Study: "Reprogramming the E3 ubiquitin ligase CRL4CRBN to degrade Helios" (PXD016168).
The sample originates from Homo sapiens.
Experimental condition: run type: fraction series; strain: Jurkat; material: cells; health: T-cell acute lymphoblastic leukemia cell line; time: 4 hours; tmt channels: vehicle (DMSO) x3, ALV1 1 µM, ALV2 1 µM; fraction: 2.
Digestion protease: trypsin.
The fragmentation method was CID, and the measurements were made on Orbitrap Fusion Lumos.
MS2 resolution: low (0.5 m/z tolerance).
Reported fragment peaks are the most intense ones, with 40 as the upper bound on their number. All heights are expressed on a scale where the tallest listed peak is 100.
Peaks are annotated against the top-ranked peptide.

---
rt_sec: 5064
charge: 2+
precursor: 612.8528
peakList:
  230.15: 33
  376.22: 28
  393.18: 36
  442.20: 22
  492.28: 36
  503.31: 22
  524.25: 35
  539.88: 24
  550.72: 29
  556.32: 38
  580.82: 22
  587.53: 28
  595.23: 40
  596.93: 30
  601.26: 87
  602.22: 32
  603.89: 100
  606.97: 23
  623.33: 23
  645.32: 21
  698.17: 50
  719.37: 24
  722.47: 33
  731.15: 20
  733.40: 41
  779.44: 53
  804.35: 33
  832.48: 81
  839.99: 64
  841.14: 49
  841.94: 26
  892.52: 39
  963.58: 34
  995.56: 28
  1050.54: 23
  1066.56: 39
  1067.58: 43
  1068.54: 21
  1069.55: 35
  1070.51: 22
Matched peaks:
503.31: y5
733.40: y7 +MV
832.48: y8 +V
393.18: b1 +[TMT6plex]-Y
492.28: b2 +V
623.33: b3 +M
722.47: b4 +V
779.44: b5 +G
892.52: b6 +L
963.58: b7 +A
1050.54: b8 +S
595.23: a3
603.89: prec-H2O^2
ID: [TMT6plex]-YVMVGLASR
Est. probability: 0.99
Formula: C52[13C]4H94N13[15N]O14S
Monoisotopic mass: 1223.6899 Da
Mass error: +0.9 ppm
Explained intensity: 38%
Bond coverage: 8 of 8
Taxon: Homo sapiens
Neutral mass: 1223.691 Da